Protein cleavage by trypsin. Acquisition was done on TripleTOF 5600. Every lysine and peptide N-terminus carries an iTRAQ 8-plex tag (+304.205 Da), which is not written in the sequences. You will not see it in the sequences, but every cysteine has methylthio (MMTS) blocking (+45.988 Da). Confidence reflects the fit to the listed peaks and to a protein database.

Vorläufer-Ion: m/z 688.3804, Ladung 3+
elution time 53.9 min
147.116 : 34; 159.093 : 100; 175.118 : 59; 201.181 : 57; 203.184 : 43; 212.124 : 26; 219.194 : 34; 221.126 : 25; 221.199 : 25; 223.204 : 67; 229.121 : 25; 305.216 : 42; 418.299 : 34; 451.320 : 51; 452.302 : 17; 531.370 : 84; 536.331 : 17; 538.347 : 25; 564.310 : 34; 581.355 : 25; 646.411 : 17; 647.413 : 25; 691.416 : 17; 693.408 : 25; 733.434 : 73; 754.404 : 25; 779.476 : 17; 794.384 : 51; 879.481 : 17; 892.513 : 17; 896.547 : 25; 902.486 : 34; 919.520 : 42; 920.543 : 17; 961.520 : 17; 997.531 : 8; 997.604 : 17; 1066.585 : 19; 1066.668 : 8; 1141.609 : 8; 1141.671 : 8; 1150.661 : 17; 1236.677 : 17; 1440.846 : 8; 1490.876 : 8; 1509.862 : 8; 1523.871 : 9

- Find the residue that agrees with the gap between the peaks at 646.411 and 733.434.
  Observed difference: 87.023. Matching residue: serine (S). Residue mass: 87.032.

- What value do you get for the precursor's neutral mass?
  It comes to 2062.119 Da, via (m/z − 1.00728) × 3.

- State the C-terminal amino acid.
  It is lysine (K).

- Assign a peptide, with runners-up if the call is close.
  LLDSWFTSTQEK
Confidence: 99%

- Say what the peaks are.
  y1 = 451.320; y6 = 997.531; b1 = 418.299; b2 = 531.370; b3 = 646.411; b4 = 733.434; b5 = 919.520; b6 = 1066.585; y5-NH3 = 879.481; b8-H2O = 1236.677; imm W = 159.093

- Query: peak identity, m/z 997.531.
  Identity of m/z 997.531: y6 - the last 6 residues (TSTQEK), charge 1+.